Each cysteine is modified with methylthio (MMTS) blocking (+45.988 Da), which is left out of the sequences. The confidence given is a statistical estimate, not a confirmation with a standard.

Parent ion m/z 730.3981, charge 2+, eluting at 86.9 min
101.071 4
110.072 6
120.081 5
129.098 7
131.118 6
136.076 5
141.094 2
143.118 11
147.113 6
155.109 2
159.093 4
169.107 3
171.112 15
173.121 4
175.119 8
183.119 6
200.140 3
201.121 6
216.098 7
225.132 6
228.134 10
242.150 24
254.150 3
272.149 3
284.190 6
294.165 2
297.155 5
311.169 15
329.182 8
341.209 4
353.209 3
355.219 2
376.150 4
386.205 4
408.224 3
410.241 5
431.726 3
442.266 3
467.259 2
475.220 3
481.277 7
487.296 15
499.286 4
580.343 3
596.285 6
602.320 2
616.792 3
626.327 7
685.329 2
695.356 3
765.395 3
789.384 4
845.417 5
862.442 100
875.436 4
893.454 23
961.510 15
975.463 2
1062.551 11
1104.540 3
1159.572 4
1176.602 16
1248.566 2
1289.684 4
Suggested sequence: AVINTVPYDVVNR (very high, 99%)
Elemental formula: C65H106N18O20
Theoretical neutral mass: 1458.7831 Da
Mass error: -1.0 ppm
Cleavages seen: 9 of 12
Protein's organism: Gallus gallus
Assignments:
ion	m/z
y1	175.119
y4	487.296
y5	602.320
y6	765.395
y7	862.442
y7++	431.726
y8	961.510
y9	1062.551
y10	1176.602
y11	1289.684
b2	171.112
b5	499.286
y7-NH3	845.417
y10-NH3	1159.572
b5-H2O	481.277
b6-H2O	580.343
a2	143.118
int IN-CO	200.140
int NT	216.098
int IN	228.134
int INT-H2O	311.169
int INT	329.182
int PYD	376.150
int VPYD	475.220
immonium Y	136.076
Probably co-isolated: VLDASWYPPQER (2+), giving y5 626.327, y6 789.384, y7 975.463, y10 1248.566

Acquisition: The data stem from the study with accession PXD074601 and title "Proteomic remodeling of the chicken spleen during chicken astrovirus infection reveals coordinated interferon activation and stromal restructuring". Material from Gallus gallus was analysed. Sample conditions: strain: specific-pathogen-free White Leghorn; material: spleen; time: 4 days post-infection. Digestion enzyme: trypsin. Instrument for these spectra: Q Exactive.